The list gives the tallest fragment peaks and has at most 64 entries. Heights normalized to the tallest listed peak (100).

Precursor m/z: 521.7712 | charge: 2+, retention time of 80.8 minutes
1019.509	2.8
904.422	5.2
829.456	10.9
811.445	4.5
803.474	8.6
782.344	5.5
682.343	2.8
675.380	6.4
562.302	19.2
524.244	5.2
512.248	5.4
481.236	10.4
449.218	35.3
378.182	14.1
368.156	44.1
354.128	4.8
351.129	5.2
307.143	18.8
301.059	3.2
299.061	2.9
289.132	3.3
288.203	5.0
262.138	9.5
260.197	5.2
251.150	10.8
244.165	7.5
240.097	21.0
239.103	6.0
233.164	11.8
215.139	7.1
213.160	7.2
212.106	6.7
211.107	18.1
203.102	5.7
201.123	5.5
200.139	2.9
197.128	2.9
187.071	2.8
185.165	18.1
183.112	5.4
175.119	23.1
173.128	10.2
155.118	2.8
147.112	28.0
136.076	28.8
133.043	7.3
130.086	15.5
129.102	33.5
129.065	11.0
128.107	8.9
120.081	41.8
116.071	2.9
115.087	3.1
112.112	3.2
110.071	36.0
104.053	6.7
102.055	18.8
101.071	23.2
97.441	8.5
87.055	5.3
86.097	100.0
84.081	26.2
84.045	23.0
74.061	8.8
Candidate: [Gln->pyro-Glu]-QQQLLAAC[Carbamidomethyl]K (prob. 0.99)
Mods: cyclisation to pyroglutamate on the N-terminus and carbamidomethylation on C8 | Formula: C44H75N13O14S | Monoisotopic mass: 1041.5277 Da | Cleavages seen: 7 of 8 | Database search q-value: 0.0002 | Organism: Mus musculus | Precursor neutral mass: 1041.528 Da
Peak assignments:
* 86.097 = immonium L/I
* 368.156 = b_3
* 449.218 = y_4
* 129.102 = y_1-H2O
* 147.112 = y_1
* 84.081 = immonium K-NH3
* 101.071 = immonium Q
* 84.045 = a_1
* 240.097 = b_2
* 562.302 = y_5
* 307.143 = y_2
* 130.086 = y_1-NH3
* 378.182 = y_3
* 481.236 = b_4
* 133.043 = immonium C(cam)
* 212.106 = a_2
* 675.380 = y_6
* 351.129 = b_3-NH3
* 289.132 = y_2-H2O

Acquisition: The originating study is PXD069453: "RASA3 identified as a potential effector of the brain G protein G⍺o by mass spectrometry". Sample from Mus musculus. Digestion: trypsin. Source instrument: Q Exactive Plus.